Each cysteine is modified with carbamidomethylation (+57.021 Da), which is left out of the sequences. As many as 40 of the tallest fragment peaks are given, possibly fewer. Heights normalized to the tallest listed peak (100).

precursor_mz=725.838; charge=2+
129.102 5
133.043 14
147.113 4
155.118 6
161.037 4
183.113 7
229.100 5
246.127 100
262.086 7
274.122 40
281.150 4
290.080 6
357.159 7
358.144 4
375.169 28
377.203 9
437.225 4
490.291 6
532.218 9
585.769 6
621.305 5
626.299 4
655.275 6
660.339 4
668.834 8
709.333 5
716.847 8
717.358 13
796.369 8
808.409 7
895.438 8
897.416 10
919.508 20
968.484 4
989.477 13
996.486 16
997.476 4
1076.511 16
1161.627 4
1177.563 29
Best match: CLTSGSQGHK(gg)VY
Reliability: 0.99
Mods: a diglycine remnant of ubiquitin on K10; Calculated mass: 1449.6671 Da; Matched intensity: 58%; Protein match: E3 ubiquitin-protein ligase RNF213 (Rnf213, E9Q555); Protein positions: 1843-1854; Taxon: Mus musculus; Measured neutral mass: 1449.661 Da; Order not shown by the fragments: C1-L2, G5-G8, H9-K10, V11-Y12
Matched peaks: a1 133.043, a2 246.127, b2 274.122, y2 281.150, b3-H2O 357.159, b3 375.169, internal GHK(gg) 437.225, b10++ 585.769, b11-H2O++ 626.299, y4 660.339, y8 989.477, y9 1076.511, y10 1177.563

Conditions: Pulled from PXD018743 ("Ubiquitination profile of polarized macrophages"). Organism: Mus musculus. Sample details: material: macrophages; treatment: lipopolysaccharide; extract: K-ε-GG ubiquitin remnant peptide enrichment. Protein digestion was performed with trypsin. Which instrument and fragmentation? Q Exactive and HCD.